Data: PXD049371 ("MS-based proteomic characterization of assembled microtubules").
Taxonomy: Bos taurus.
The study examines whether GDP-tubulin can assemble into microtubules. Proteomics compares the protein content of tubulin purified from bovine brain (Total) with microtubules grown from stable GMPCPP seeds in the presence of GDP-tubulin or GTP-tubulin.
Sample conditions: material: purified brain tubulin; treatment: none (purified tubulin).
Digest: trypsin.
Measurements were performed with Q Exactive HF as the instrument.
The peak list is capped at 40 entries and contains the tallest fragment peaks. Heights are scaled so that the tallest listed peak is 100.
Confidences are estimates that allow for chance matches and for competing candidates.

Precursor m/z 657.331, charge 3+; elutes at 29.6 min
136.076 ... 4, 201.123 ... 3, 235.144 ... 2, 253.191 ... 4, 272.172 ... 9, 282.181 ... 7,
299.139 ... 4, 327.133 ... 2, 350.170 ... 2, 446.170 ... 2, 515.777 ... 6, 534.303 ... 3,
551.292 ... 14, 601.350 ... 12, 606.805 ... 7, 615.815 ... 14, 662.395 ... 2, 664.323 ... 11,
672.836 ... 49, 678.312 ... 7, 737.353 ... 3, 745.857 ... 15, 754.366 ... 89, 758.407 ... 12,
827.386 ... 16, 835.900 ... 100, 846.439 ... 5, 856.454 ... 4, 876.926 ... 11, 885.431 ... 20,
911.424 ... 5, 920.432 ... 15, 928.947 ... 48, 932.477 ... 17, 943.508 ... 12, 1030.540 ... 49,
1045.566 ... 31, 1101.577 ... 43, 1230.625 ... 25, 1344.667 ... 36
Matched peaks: 136.076 = Y immonium, 201.123 = b2, 272.172 = y2, 282.181 = b3-H2O, 299.139 = internal YY-CO, 327.133 = internal YY, 350.170 = internal SVY, 515.777 = y8++, 534.303 = y4, 551.292 = y9++, 606.805 = y10-H2O++, 615.815 = y10++, 662.395 = y5, 664.323 = y11-NH3++, 672.836 = y11++, 745.857 = y12-NH3++, 754.366 = y12++, 827.386 = y13-NH3++, 835.900 = y13++, 876.926 = y14-NH3++, 885.431 = y14++, 920.432 = y15-NH3++, 928.947 = y15++, 943.508 = y7, 1030.540 = y8, 1101.577 = y9, 1230.625 = y10, 1344.667 = y11
Proposed peptide: ISVYYNEASSH(+57.02)KYVPR [more likely than not]